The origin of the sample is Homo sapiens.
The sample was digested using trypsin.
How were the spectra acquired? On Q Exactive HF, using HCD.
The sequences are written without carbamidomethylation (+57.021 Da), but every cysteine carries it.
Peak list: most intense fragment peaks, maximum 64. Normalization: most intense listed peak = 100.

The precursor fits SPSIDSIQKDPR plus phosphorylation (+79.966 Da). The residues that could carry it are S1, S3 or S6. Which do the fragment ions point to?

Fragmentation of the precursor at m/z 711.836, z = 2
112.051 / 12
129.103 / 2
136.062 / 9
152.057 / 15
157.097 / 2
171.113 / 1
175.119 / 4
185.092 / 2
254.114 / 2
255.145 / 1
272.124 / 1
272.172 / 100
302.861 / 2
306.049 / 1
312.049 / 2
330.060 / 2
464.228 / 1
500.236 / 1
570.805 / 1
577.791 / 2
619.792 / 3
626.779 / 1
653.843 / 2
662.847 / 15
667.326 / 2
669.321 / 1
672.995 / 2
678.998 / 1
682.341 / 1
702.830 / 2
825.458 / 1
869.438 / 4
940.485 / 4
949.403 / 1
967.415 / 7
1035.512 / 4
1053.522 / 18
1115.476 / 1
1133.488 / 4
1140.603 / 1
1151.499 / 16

The modification sits at S6, so the peptide is SPSIDS[Phospho]IQKDPR. The ions b3 at 272.124 and b5 at 500.236 fit S6 and not S3. S6, not S1, is consistent with b2 at 185.092, b3 at 272.124 and y10++ at 619.792.

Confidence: very strong
Annotated peaks: a2 = 157.097; y1 = 175.119; b2 = 185.092; b3-H2O = 254.114; y2-NH3 = 255.145; b3 = 272.124; y2 = 272.172; b5 = 500.236; y10-H3PO4++ = 570.805; y10++ = 619.792; prec-H3PO4++ = 662.847; b7-H3PO4 = 682.341; prec-H2O++ = 702.830; y7-H3PO4 = 825.458; y8-H3PO4 = 940.485; b10-H3PO4 = 1053.522; b10-H2O = 1133.488; y10-H3PO4 = 1140.603; b10 = 1151.499